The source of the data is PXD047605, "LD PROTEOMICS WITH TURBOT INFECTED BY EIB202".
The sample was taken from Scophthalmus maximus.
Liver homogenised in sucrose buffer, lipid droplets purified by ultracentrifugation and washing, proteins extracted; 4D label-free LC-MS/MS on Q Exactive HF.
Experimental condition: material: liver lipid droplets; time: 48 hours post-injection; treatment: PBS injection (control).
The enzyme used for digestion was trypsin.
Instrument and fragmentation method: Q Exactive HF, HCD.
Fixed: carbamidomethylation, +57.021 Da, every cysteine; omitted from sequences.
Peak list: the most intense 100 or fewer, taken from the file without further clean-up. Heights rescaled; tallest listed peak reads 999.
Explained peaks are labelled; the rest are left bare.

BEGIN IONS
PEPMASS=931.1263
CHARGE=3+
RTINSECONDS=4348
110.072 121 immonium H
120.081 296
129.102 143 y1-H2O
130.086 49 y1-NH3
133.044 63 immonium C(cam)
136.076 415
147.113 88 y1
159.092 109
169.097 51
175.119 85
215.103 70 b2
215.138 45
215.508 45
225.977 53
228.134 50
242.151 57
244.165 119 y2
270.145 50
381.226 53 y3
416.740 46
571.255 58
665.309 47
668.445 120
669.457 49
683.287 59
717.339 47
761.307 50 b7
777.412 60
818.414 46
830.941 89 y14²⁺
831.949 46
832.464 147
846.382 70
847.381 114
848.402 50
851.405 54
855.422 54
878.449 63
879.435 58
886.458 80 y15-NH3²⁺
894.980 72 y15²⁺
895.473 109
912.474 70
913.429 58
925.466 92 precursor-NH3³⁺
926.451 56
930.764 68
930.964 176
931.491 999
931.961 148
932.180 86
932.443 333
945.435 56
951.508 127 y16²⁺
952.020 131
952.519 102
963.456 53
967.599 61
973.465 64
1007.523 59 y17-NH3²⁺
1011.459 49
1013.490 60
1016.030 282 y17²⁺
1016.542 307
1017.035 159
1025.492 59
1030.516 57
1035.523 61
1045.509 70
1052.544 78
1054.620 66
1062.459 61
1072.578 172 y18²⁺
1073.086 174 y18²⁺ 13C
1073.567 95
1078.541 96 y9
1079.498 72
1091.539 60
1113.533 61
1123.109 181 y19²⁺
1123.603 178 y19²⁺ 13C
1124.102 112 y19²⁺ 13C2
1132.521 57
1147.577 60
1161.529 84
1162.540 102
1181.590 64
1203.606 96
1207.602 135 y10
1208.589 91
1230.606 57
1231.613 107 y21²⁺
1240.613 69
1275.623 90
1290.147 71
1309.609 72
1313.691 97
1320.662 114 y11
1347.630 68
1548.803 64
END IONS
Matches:
#1 VDDGCTIELQLNLLETVCHTVHPK, probability 0.99
PTMs: only the fixed ones
Formula: C119H195N33O40S2
Intensity explained: 27%
Bonds covered: 14 of 23
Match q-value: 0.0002
Observed mass: 2790.357 Da
Order taken from the database: V1-D2, G4-C5, L11-L13, T16-V21